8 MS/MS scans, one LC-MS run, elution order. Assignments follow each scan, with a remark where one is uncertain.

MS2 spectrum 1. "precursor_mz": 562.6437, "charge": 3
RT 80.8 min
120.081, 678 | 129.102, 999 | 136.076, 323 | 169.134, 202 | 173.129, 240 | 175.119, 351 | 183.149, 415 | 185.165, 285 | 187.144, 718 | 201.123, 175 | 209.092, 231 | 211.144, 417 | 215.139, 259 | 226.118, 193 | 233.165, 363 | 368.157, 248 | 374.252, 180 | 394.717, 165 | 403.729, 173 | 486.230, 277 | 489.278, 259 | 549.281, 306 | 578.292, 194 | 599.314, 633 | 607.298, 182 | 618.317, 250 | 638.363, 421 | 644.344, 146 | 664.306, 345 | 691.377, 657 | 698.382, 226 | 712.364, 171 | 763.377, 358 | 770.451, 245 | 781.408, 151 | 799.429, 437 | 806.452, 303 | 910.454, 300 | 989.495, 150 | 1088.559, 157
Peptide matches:
1. TEHPLLPVTVIN(-17.03)GGQK, 50%
2. TEHPLLPVTVINGGQ(-17.03)K, 20%
Positional isomers that this scan does not fully resolve.
Annotated peaks (top candidate): 129.102 y1-H2O | 691.377 b6 | 599.314 y6 | 799.429 y8 | 486.230 y5 | 489.278 y10-H2O^2 | 368.157 b3 | 698.382 y7 | 578.292 b5 | 394.717 b7^2

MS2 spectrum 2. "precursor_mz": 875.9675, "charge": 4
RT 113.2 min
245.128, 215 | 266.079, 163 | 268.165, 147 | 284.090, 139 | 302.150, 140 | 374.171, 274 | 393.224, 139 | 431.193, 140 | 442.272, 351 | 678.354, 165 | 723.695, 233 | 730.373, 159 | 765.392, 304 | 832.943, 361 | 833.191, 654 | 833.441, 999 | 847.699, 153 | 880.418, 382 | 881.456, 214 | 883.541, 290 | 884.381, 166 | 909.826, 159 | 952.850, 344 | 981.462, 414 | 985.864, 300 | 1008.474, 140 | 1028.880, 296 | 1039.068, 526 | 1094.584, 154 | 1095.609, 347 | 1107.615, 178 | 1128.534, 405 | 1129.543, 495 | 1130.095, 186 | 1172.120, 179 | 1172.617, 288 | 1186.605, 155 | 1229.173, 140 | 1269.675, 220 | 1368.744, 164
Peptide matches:
1. IGPFEVESALIEHPAVAEAAVVSSPDPVRGEVVK picked at isotope +2, 90%
Formula: C157H252N40O50
Backbone bonds with an ion: 12 of 33
Order not shown by the fragments: I1-G2, S8-I11, E12-H13, P14-V21, P25-D26, P27-K34
Annotated peaks: 833.441 y32^4 iso2 | 833.191 y32^4 iso1 | 1039.068 y21^2 | 832.943 y32^4 | 442.272 y8^2 | 1095.609 y10 | 952.850 y28^3 | 985.864 y29^3 | 1028.880 y30^3 | 883.541 y8 | 1172.617 y23^2 iso1 | 374.171 internal PFE | 1269.675 y12 | 1172.120 y23^2 | 1368.744 y13 | 909.826 y27^3 | 268.165 b3 | 431.193 internal GPFE | 302.150 internal GPF

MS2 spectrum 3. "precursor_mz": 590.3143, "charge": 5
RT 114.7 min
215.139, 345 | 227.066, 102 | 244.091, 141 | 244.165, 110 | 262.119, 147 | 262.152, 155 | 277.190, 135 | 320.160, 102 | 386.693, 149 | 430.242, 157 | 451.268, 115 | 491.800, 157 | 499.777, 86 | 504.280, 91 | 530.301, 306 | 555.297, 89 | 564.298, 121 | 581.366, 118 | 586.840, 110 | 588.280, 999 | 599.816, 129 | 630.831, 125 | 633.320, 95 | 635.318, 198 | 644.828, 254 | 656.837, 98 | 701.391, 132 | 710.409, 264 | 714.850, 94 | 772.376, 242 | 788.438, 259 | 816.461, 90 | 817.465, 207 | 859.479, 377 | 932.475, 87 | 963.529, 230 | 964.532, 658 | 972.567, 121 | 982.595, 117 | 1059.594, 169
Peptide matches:
1. LMTHHQALQDIIEDQLSLASIHYLR picked at isotope +2, 90%
Formula: C130H209N37O39S
Backbone bonds with an ion: 9 of 24
Order not shown by the fragments: L1-L8, Q9-D10, I12-Q15, S20-H22, Y23-R25
Annotated peaks: 588.280 b10^2 | 859.479 y7 | 530.301 y9^2 | 788.438 y6 | 644.828 b11^2 | 1059.594 y9 | 430.242 y7^2 | 972.567 y8 | 451.268 y3 | 586.840 y10^2 | 932.475 b8

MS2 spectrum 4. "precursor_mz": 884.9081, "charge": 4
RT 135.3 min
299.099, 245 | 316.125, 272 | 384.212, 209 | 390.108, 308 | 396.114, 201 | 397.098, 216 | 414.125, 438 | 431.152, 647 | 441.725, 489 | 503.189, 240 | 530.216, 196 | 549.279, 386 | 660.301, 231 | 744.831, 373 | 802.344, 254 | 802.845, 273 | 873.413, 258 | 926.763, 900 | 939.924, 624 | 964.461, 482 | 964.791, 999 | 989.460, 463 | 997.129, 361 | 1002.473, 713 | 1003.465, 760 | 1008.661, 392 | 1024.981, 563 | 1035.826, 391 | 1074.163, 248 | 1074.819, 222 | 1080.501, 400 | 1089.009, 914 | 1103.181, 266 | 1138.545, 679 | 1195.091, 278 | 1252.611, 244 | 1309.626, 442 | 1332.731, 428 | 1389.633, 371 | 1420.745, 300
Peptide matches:
1. NNSDVNLC(+57.02)NDLVQAVFKDLC(+57.02)MSDDRVSSYR picked at isotope +2, 95%
Formula: C145H232N44O53S3
Backbone bonds with an ion: 17 of 29
Order not shown by the fragments: N1-S3, F16-K17, L19-D23, R25-R30
Annotated peaks: 964.791 y24^3 iso1 | 1089.009 y18^2 | 926.763 y23^3 | 1002.473 y25^3 | 1138.545 y19^2 | 431.152 b4 | 939.924 y15^2 | 1024.981 y17^2 | 441.725 y7^2 | 964.461 y24^3 | 989.460 y16^2 | 1309.626 y22^2 | 414.125 b4-NH3 | 1080.501 y18-NH3^2 | 744.831 y12^2 | 1389.633 y23^2 | 390.108 internal C(+57.02)ND | 1195.091 y20^2 | 802.845 y13^2 iso1 | 316.125 b3 | 873.413 y22^3 | 802.344 y13^2 | 299.099 b3-NH3 | 1252.611 y21^2 | 503.189 internal LC(+57.02)ND | 384.212 y6^2 | 530.216 b5

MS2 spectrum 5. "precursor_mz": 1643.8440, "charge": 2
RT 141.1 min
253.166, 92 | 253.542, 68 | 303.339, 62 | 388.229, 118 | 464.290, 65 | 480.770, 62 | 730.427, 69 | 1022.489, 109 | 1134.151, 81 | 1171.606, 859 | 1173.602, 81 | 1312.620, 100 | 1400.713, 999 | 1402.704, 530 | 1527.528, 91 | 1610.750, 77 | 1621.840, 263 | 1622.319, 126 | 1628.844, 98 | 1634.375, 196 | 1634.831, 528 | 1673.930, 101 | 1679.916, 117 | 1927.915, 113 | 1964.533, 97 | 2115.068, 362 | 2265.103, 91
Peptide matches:
1. LRPLSYPQTDVFLIC(+57.02)FSLISPASYENVR picked at isotope +1, 60%
Annotated peaks: 1400.713 b12-NH3 | 1171.606 b10 | 1634.831 precursor-NH3^2 | 2115.068 y18 | 388.229 y3 | 1022.489 y9 | 253.166 b2-NH3 | 730.427 b6

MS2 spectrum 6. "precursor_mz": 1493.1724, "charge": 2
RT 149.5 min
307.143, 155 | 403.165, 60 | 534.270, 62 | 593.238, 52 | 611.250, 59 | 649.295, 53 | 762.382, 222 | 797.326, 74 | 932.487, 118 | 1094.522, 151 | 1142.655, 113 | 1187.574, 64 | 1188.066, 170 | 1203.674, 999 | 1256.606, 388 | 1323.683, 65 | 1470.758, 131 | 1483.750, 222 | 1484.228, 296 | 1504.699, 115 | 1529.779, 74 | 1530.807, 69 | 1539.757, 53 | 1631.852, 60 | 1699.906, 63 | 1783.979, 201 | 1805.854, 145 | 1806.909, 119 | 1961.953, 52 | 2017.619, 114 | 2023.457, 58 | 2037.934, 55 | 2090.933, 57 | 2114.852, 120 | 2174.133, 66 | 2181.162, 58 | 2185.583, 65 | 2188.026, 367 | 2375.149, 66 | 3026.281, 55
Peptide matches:
1. YSSC(+57.02)IWPEGVSTLEQAEDAVLDQVC(+57.02)K picked at isotope +1, 90%
Formula: C128H198N32O46S2
Backbone bonds with an ion: 10 of 25
Order not shown by the fragments: Y1-I5, P7-E8, G9-V10, S11-L13, E14-D18, A19-V20, Q23-V24, C25-K26
Annotated peaks: 2188.026 y20 | 762.382 y6 | 1188.066 y21^2 iso1 | 307.143 y2 | 1094.522 y20^2 | 1805.854 y16 | 932.487 y8 | 1504.699 y13 | 797.326 b6 | 1187.574 y21^2 | 534.270 y4 | 611.250 b5 | 649.295 y5 | 1961.953 y18 | 593.238 b5-H2O

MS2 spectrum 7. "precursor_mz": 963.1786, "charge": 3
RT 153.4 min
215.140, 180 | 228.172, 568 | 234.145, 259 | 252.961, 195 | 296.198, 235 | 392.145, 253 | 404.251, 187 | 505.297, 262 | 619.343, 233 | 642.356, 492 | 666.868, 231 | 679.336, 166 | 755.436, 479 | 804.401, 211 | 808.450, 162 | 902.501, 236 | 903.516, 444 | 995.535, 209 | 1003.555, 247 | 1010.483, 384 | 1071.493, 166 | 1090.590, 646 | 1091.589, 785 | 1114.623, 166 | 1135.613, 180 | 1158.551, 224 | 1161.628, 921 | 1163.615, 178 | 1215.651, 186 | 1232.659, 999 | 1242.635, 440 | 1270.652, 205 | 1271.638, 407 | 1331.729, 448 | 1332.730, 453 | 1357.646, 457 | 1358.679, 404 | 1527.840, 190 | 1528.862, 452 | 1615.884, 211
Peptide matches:
1. VKYDIFEDFISPVVAASTFLHTAVSK picked at isotope +3, 99%
Formula: C136H206N30O39
Backbone bonds with an ion: 16 of 25
Order not shown by the fragments: V1-K2, Y3-I5, F6-E7, F9-S11, P12-V13, A23-V24, S25-K26
Annotated peaks: 1232.659 y12 | 1161.628 y11 | 1091.589 y10 iso1 | 1090.590 y10 | 228.172 b2 | 642.356 y6 | 755.436 y7 | 1332.730 y13 iso1 | 1331.729 y13 | 1010.483 b8 | 505.297 y5 | 234.145 y2 | 392.145 internal FED | 1003.555 y9 | 902.501 y8 | 296.198 internal PVV | 619.343 b5 | 995.535 y19^2 | 1527.840 y15 | 404.251 y4 | 1215.651 y12-NH3 | 679.336 b11^2

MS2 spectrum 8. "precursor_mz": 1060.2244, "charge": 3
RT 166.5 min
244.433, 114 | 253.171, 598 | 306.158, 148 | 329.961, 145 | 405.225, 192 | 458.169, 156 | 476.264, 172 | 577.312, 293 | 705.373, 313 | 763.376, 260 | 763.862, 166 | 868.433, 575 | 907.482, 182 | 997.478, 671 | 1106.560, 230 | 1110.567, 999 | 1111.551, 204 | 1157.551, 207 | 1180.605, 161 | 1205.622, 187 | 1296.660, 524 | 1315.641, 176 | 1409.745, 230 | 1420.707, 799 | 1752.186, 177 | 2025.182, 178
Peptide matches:
1. LYLADKDMGVVSYSLLLSVLEYQTAVMR picked at isotope +1, 90%
Formula: C144H233N33O43S2
Backbone bonds with an ion: 12 of 27
Order not shown by the fragments: L1-V10, S12-L16, S18-V19, M27-R28
Annotated peaks: 1110.567 y9 | 997.478 y8 | 868.433 y7 | 1296.660 y11 | 705.373 y6 | 577.312 y5 | 1106.560 b10 | 1409.745 y12 | 405.225 y3 | 1205.622 b11 | 476.264 y4 | 306.158 y2

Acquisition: The sample under study is from Nematostella vectensis. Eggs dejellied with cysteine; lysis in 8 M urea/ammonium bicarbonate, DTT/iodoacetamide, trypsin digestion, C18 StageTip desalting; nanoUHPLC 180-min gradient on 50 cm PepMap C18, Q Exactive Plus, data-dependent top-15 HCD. The protease used was trypsin. Fragmented using HCD.